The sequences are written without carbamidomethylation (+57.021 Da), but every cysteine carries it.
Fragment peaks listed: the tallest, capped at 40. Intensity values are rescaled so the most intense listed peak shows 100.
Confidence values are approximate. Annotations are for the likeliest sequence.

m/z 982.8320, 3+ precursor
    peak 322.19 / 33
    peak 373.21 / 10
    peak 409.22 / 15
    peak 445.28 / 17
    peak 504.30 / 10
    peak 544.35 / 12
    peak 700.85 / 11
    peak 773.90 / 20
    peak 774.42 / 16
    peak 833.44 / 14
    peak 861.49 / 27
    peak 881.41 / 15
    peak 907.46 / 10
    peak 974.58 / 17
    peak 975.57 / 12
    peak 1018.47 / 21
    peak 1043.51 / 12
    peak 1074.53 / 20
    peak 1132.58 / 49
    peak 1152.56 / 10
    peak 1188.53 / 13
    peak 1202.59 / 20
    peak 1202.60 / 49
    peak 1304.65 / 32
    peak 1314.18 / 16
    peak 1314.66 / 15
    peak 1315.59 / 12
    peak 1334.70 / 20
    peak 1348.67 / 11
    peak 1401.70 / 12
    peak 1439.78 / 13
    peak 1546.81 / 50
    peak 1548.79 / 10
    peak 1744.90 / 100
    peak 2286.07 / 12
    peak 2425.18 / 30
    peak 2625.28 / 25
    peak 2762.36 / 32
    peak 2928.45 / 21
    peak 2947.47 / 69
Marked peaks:
445.28 → y4
544.35 → y5 +V
861.49 → y8 +SMV
974.58 → y9 +L
1334.70 → y12 +SCI
1546.81 → y14 +PD
773.90 → y14++
1744.90 → y16 +PT
2425.18 → y22
2625.28 → y24 +SI
2762.36 → y25 +H
322.19 → b3 +IAH
409.22 → b4 +S
1074.53 → b10
1202.59 → b11 +Q
700.85 → b13++ +PT
1043.51 → b19++
1152.56 → b21++ +SM
1304.65 → y24-NH3++
504.30 → b5-H2O
2286.07 → b21-H2O
373.21 → internal-SITA
Shortlist: {"IAHSITAQDHQPTPDSCILSMVVGQLK": 0.99}
Mods: only the fixed ones | Formula: C126H208N36O41S2 | Monoisotopic mass: 2945.4739 Da | Precursor mass error: +0.1 ppm | Matched intensity: 59% | Bond coverage: 13 of 26 | Protein: Nuclear transport factor 2 isoform X1 (nutf2, A0AC58HTA0) | Taxon: Danio rerio | Observed mass: 2945.474 Da | Residues the ladder does not order: I1-A2, T6-H10, P12-T13, P14-D15, S16-I18, S20-M21, G24-K27

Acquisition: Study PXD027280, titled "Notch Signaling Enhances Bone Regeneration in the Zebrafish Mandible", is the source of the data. Species of origin: Danio rerio. Sample details: material: regenerating mandible tissue. The sample was digested using trypsin. Recorded on Q Exactive HF. These are deconvoluted peaks, so an ion of higher charge, the precursor included, can appear at its 1+ m/z.